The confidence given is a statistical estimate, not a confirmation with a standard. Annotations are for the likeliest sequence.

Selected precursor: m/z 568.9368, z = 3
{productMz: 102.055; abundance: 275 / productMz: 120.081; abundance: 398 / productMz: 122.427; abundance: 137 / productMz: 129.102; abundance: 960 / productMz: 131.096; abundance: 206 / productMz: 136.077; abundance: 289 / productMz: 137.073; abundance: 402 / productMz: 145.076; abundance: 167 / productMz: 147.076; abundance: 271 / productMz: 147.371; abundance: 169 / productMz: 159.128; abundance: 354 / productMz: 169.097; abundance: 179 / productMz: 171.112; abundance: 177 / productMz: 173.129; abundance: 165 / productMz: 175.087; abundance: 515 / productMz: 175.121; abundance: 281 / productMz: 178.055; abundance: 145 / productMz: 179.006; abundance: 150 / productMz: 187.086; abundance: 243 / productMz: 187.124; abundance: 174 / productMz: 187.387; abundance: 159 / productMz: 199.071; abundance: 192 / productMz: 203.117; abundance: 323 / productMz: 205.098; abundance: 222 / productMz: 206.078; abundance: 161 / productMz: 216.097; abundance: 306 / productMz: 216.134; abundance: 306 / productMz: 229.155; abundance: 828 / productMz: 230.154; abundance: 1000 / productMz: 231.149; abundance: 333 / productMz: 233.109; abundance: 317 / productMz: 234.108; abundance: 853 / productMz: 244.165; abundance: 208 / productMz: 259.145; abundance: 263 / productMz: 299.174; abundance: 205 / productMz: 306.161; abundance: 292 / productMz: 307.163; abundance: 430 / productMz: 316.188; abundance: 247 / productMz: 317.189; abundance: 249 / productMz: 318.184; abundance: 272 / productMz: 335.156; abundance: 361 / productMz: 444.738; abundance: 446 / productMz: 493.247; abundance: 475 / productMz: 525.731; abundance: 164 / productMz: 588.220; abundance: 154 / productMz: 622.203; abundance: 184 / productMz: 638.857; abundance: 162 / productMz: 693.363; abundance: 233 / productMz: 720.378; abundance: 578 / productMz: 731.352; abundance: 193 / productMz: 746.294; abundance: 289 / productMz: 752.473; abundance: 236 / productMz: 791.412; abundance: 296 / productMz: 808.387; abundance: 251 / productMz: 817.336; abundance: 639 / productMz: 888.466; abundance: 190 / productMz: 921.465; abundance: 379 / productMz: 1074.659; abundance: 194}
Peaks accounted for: 175.121 [y1 +R], 493.247 [y5], 720.378 [y8 +GGL], 791.412 [y9 +A], 888.466 [y10 +P], 444.738 [y10^2+], 746.294 [b6], 817.336 [b7 +A], 102.055 [a1], 120.081 [imm F]
Candidate peptides:
1. ERTDDEAPAGGLGGGFR [90%]
Formula: C70H109N23O27
Monoisotopic mass: 1703.7863 Da
Precursor error: +1.3 ppm
Intensity explained: 21%
Cleavages seen: 6 of 16
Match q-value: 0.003
Species: Physcomitrium patens
Order taken from the database: E1-E6, G10-L12, G13-F16

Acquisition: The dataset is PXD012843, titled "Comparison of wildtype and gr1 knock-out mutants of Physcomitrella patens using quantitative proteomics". Material from Physcomitrium patens was analysed. Digestion: trypsin. Fragmentation was carried out by HCD, with Q Exactive as the instrument.